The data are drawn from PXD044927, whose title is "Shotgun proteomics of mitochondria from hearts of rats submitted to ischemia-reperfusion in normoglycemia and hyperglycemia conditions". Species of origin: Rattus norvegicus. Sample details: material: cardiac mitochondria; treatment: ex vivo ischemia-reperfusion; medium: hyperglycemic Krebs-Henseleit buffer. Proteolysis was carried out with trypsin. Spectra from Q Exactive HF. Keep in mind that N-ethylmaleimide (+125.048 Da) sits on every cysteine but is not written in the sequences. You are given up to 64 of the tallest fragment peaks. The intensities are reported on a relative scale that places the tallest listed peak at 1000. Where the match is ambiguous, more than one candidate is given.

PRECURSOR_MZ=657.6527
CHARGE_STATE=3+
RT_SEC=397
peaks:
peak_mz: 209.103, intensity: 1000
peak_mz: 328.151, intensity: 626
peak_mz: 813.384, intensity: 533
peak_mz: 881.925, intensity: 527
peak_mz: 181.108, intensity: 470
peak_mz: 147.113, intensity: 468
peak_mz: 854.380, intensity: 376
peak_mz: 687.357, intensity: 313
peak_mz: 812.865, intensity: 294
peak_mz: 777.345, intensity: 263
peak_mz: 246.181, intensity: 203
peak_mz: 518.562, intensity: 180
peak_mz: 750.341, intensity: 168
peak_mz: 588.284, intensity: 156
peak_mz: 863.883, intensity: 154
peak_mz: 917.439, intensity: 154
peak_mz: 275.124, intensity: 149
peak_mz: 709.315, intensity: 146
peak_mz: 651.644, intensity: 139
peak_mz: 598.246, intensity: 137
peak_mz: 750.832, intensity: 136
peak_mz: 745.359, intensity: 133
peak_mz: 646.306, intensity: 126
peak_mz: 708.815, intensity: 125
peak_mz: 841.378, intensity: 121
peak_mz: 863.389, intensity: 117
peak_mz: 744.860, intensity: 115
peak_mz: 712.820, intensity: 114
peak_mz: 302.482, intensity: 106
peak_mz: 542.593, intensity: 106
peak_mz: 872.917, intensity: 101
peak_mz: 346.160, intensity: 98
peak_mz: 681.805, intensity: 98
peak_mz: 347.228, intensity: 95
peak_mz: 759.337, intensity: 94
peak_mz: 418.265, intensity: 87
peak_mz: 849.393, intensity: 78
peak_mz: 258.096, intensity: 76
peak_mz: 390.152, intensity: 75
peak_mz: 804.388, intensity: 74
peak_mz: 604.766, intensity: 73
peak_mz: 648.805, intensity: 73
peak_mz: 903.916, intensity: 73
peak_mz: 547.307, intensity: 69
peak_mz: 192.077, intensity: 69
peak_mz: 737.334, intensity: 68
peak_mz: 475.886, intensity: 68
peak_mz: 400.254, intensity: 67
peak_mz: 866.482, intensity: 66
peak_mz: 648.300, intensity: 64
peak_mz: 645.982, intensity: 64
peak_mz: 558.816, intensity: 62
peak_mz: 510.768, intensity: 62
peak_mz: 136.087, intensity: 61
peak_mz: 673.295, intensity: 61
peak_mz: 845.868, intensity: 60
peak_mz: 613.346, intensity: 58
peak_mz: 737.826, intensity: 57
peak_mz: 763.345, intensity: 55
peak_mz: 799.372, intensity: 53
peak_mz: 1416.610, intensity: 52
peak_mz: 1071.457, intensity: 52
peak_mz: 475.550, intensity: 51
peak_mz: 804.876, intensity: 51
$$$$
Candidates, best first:
#1 HAHHDLGRENQEEATVK, 99%
Calculated mass: 1969.9354 Da; Mass error: +0.4 ppm; Explained intensity: 75%; Bonds covered: 11 of 16; Organism: Rattus norvegicus; Observed mass: 1969.936 Da; Order not shown by the fragments: L6-Q11
Peak labels:
209.103 b2
328.151 b3-18
813.384 y14^2+
881.925 y15^2+
181.108 a2
147.113 y1
854.380 b15-18^2+
687.357 y12^2+
812.865 b14^2+
777.345 b13^2+
246.181 y2
750.341 b7-18
588.284 y15^3+
863.883 b15^2+ iso1
917.439 y16^2+
275.124 internal HH
651.644 prec-18^3+
598.246 b5
745.359 y13^2+ iso1
863.389 b15^2+
744.860 y13^2+
712.820 b12^2+
872.917 y15-18^2+
346.160 b3
347.228 y3
418.265 y4
390.152 internal HHD
804.388 y14-18^2+
648.805 b11^2+ iso1
903.916 b16-18^2+
547.307 y5
400.254 y4-18
648.300 b11^2+
804.876 y14-17^2+